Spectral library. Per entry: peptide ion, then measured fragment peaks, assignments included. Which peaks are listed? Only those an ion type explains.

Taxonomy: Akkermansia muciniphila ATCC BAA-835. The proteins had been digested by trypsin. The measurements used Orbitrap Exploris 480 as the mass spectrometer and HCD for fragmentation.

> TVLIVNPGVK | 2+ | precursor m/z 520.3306
129.1022 15 y(1)-H2O
130.0862 1 y(1)-NH3
147.1130 4 y(1)
155.0811 1 internal PG
173.1284 100 a(2)
183.1134 1 b(2)-H2O
185.1652 2 internal VL-CO
199.1805 17 internal LI-CO
201.1234 45 b(2)
212.1028 2 internal NP
213.1596 2 internal VL
214.1187 1 internal VN
227.1754 7 internal LI
254.1503 3 internal PGV
296.1970 1 b(3)-H2O
303.2044 1 y(3)
314.2072 15 b(3)
326.2435 1 internal VLI
327.2029 1 internal IVN
368.1906 3 internal VNPG
400.2556 41 y(4)
427.2908 1 b(4)
440.2864 2 internal LIVN
497.2726 3 y(5)-NH3
514.2985 16 y(5)
596.3441 1 y(6)-NH3
613.3669 53 y(6)
726.4508 39 y(7)
839.5354 80 y(8)
Certainty: 99%

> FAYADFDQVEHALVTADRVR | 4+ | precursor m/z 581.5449
101.0713 3 Imm-Q
102.0549 3 Imm-E
110.0715 5 Imm-H
120.0808 100 Imm-F
136.0757 84 Imm-Y
159.0772 3 internal AD-CO
175.1192 7 y(1)
187.0715 3 internal AD
191.1180 39 a(2)
207.1128 31 internal AY-CO
215.6476 5 y(3)(2+)
219.1132 24 b(2)
235.1078 23 internal AY
263.1036 5 internal DF
350.1364 10 internal YAD
382.1762 6 b(3)
430.2888 5 y(3)
465.2784 3 y(8)(2+)
498.6112 3 y(13)(3+)
500.7966 5 y(9)(2+)
536.9518 7 y(14)(3+)
569.3285 21 y(10)(2+)
585.9763 15 y(15)(3+)
624.3187 21 y(16)(3+)
624.8447 4 y(11)-H2O(2+)
625.3318 3 y(11)-NH3(2+)
633.8505 31 y(11)(2+)
647.9973 21 y(17)(3+)
674.8723 4 y(12)-NH3(2+)
683.3846 34 y(12)(2+)
738.4016 6 y(13)-H2O(2+)
738.9028 12 y(13)-NH3(2+)
747.4131 28 y(13)(2+)
795.9281 3 y(14)-H2O(2+)
796.4119 5 y(14)-NH3(2+)
804.9281 41 y(14)(2+)
869.9515 3 y(15)-NH3(2+)
878.4625 22 y(15)(2+)
935.9756 40 y(16)(2+)
962.9760 4 y(17)-NH3(2+)
971.4948 25 y(17)(2+)
Certainty: 99%

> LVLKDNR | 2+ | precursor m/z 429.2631
112.0866 17 Imm-R-NH3
158.0922 8 y(1)-NH3
175.1189 76 y(1)
185.1649 55 a(2)
213.1597 32 b(2)
289.1615 39 y(2)
323.1885 27 y(5)(2+)
372.7222 19 y(6)(2+)
404.1857 17 y(3)
420.7474 9 parent-NH3(2+)
532.2836 47 y(4)
645.3719 100 y(5)
744.4418 18 y(6)
Certainty: 99%